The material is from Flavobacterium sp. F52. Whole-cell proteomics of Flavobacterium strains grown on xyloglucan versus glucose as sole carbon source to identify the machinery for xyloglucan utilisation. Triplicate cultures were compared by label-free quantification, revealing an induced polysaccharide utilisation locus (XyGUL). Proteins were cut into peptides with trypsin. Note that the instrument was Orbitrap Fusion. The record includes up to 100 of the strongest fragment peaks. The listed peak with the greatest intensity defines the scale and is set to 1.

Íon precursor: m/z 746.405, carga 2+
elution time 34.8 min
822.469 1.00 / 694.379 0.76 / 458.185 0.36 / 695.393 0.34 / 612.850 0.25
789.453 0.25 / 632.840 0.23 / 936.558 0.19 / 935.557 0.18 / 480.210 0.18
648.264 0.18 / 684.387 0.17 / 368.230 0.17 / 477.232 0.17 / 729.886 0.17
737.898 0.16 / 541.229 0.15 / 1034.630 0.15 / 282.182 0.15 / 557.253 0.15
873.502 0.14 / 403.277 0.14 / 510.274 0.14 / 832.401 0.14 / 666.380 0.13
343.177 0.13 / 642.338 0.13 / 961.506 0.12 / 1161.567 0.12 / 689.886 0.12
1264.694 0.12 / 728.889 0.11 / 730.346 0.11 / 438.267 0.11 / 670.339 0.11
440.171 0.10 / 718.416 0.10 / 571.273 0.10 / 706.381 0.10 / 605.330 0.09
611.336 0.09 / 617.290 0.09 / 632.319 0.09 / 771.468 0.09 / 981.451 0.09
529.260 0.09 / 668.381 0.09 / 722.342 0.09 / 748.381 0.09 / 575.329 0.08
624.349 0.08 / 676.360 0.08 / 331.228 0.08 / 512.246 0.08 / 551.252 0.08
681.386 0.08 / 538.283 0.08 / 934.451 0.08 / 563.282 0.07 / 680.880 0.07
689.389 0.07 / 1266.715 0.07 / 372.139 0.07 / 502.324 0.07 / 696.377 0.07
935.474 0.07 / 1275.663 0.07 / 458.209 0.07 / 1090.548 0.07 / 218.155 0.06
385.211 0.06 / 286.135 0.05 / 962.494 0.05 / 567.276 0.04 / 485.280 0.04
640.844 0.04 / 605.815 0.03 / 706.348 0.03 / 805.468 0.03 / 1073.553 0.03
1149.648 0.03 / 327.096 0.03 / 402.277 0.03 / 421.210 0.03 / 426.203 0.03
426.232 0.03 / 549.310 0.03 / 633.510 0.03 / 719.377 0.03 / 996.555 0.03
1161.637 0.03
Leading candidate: NLDDVIKYEAIAK (near certain)
Mods: none
Elemental formula: C67H110N16O22
Calculated monoisotopic mass: 1490.7981 Da
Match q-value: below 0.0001
Order not fixed by the main ion series: I11-K13
Peak labels: 331.228 y3; 385.211 EAIA internal; 402.277 y4; 421.210 KYE internal; 440.171 b4-H2O; 458.185 b4; 477.232 YEAI internal; 529.260 a5; 557.253 b5; 575.329 y10++; 632.840 y11++; 670.339 b6; 676.360 y6-H2O; 680.880 y12-NH3++; 681.386 y12-NH3++ isotope; 689.389 y12++; 689.886 y12++ isotope; 694.379 y6; 737.898 prec-NH3++; 822.469 y7; 935.557 y8; 936.558 y8 isotope; 961.506 b8; 1034.630 y9; 1090.548 b9; 1149.648 y10; 1161.567 b10; 1264.694 y11